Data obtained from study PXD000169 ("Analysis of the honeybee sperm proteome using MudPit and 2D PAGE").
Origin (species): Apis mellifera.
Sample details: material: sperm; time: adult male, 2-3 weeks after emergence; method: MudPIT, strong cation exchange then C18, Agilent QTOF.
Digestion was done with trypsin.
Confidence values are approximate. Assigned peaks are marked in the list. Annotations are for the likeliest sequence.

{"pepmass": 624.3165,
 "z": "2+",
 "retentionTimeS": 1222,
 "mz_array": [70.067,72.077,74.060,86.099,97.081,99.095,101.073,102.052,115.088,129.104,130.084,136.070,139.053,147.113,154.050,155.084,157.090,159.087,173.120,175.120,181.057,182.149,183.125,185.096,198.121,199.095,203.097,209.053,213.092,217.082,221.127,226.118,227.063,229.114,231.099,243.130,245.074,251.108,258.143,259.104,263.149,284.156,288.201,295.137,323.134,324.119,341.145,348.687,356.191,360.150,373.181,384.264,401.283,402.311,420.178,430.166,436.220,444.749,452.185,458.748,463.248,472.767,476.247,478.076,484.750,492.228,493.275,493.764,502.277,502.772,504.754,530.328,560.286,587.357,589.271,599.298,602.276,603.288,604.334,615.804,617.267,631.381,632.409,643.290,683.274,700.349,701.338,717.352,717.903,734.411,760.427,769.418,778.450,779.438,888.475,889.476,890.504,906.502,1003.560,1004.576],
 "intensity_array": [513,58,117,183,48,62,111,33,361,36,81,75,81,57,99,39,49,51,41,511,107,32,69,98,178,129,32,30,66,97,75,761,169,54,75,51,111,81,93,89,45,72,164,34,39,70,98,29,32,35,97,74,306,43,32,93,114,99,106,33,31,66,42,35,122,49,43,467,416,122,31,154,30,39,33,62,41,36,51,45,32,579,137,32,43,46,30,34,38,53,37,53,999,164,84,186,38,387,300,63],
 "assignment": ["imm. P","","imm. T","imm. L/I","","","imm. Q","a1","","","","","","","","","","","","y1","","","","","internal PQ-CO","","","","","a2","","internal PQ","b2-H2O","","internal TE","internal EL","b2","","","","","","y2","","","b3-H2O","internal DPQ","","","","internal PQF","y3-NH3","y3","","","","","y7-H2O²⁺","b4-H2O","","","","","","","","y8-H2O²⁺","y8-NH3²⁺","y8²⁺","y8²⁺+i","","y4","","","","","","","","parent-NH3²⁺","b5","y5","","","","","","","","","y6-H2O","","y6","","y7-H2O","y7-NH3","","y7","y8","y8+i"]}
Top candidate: EDPQFTELLR (prob. 99%)
Mods: none
Matched intensity: 66%
Bonds covered: 8 of 9
Source protein: Citrate synthase (410059, A0A7M7R5Z7)
Residues: 246-255
Protein's organism: Apis mellifera
Precursor neutral mass: 1246.618 Da
Specificity: one end was not made by the enzyme
Residues whose order the peaks leave open: E1-D2